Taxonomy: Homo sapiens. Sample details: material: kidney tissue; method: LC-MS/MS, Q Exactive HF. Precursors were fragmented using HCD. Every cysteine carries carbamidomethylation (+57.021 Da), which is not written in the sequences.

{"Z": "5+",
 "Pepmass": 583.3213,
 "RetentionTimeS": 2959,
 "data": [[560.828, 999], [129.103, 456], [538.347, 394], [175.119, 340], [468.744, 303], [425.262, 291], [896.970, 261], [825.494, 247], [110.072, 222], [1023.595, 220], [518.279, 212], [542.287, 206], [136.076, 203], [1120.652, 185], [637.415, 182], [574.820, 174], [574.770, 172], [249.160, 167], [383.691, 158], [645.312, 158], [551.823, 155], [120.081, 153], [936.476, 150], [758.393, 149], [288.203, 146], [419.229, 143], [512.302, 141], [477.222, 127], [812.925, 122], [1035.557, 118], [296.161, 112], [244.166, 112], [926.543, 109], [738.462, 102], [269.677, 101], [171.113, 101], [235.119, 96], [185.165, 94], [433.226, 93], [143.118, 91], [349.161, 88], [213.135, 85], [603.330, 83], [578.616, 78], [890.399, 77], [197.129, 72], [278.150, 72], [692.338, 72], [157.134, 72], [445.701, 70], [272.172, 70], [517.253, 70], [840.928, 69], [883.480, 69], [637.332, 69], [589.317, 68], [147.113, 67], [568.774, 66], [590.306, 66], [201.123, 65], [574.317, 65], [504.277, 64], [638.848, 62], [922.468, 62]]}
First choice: LKEEHEVAVLGAPHNPAPPTSTVIHIR (prob. 0.95)
Chemical formula: C130H210N38O38
Error: +1.1 ppm
From protein: Interferon-induced transmembrane protein 3 (IFITM3, Q01628)
Order taken from the database: L1-H5, P13-H14, P16-A17
What each peak is: immonium H (110.072) | int VA-CO (143.118) | int VA (171.113) | y_1 (175.119) | int TV (201.123) | y_3(2+) (213.135) | int PH (235.119) | y_4(2+) (269.677) | int PPT-H2O (278.150) | y_2 (288.203) | int PPT (296.161) | int PHN (349.161) | b_6(2+) (383.691) | y_3 (425.262) | b_7(2+) (433.226) | b_8(2+) (468.744) | b_14(3+) (504.277) | y_9(2+) (512.302) | int PHNPA (517.253) | b_9(2+) (518.279) | y_4 (538.347) | b_15(3+) (542.287) | y_10-H2O(2+) (551.823) | y_10(2+) (560.828) | b_10(2+) (574.820) | b_11(2+) (603.330) | b_5 (637.332) | y_5 (637.415) | b_12(2+) (638.848) | y_6 (738.462) | b_15(2+) (812.925) | y_7 (825.494) | b_17(2+) (896.970) | y_8 (926.543) | b_8 (936.476) | y_9 (1023.595) | b_9 (1035.557) | y_10 (1120.652)